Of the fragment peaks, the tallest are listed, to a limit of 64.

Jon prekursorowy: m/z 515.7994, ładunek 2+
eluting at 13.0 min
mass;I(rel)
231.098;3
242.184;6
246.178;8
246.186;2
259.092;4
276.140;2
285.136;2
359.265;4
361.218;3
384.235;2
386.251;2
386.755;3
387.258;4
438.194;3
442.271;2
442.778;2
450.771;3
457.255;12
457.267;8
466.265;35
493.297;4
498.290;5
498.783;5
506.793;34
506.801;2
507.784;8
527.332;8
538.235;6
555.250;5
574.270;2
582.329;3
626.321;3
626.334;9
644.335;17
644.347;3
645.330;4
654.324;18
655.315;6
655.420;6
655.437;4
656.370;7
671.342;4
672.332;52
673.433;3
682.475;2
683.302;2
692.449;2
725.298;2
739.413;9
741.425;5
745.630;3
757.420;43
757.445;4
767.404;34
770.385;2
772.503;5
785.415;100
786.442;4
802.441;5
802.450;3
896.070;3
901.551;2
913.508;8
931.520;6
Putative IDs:
* EETRGVLKV [99%]
Modifications: none
Molecular formula: C44H79N13O15
Monoisotopic mass: 1029.5819 Da
Explained intensity: 63%
Bonds covered: 5 of 8
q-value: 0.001
Measured neutral mass: 1029.584 Da
Residues the ladder does not order: T3-V6
Peak identities: 246.178 = y2, 359.265 = y3, 772.503 = y7, 386.755 = y7 2+, 901.551 = y8, 259.092 = b2, 672.332 = b6, 785.415 = b7, 913.508 = b8, 457.255 = b8 2+, 442.271 = y8-H2O 2+, 555.250 = b5-H2O, 654.324 = b6-H2O, 767.404 = b7-H2O, 231.098 = a2, 644.335 = a6, 757.420 = a7, 506.793 = prec-H2O 2+, 242.184 = internal LK

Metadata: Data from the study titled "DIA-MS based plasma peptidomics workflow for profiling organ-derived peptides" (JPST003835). Taxon: Mus musculus. No protease digestion was performed before the peptides were measured. The mass spectrometer used for acquisition was timsTOF HT.